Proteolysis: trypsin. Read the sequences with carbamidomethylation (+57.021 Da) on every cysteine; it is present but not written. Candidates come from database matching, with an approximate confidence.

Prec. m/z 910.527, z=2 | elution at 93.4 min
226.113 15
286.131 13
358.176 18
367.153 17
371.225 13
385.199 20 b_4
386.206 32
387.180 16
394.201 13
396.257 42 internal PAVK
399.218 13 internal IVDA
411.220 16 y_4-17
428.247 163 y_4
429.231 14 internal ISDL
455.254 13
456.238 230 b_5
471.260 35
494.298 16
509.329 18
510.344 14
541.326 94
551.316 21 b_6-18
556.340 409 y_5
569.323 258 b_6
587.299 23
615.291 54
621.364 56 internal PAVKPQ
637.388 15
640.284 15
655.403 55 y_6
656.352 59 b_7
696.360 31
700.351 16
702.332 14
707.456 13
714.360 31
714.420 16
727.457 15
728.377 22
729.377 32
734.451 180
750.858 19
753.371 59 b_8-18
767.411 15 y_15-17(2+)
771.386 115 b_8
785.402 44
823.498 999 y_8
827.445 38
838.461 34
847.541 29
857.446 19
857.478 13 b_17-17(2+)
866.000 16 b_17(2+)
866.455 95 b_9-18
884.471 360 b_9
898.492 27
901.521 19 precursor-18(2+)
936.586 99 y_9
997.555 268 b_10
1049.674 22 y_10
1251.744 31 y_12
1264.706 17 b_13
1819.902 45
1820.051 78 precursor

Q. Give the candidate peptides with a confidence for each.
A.
  GIVDAISDLIPAVKPQIA 99%